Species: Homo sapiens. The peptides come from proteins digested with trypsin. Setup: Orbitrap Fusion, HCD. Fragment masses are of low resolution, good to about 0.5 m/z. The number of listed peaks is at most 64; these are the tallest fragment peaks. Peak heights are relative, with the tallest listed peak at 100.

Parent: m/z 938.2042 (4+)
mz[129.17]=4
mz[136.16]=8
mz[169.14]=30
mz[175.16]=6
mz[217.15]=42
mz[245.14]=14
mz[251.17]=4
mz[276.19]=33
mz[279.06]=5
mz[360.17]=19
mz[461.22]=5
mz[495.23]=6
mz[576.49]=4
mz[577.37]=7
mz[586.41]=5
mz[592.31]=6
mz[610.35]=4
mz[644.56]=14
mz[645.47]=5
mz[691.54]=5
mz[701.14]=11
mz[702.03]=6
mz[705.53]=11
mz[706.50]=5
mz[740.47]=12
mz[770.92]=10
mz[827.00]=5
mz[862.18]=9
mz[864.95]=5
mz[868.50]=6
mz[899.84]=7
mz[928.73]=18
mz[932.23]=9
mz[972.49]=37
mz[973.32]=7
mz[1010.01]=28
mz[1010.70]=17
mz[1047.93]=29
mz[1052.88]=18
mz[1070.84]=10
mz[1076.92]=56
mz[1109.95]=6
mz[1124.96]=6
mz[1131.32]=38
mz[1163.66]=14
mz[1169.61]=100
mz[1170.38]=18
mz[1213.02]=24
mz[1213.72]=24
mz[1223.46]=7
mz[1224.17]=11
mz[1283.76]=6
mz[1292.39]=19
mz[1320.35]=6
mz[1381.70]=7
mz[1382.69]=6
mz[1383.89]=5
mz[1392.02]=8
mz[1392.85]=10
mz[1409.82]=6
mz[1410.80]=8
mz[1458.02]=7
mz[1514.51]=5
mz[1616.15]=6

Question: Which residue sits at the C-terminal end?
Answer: Arginine, R.

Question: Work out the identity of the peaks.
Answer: immonium Y = 136.16 | y1 = 175.16 | a2 = 217.15 | b2 = 245.14 | y2 = 276.19 | b3 = 360.17 | a4 = 495.23 | y5 = 577.37 | b5-H2O = 592.31 | b5 = 610.35 | b6-H2O = 705.53 | b6-H2O 13C = 706.50 | y6 = 740.47 | y22 3+ = 862.18 | y7 = 868.50 | y25 3+ = 972.49 | y26 3+ = 1010.01 | y27 3+ = 1047.93 | y28 3+ = 1076.92 | y19 2+ = 1109.95 | y29 3+ = 1131.32 | y30 3+ = 1169.61 | y31 3+ = 1213.02 | y21 2+ = 1223.46 | y22 2+ = 1292.39 | y25 2+ = 1458.02 | y26 2+ = 1514.51

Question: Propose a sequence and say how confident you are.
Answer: IMDYSLLMSIHNIDHAQREPLSSETQYSVDTR - high, 99%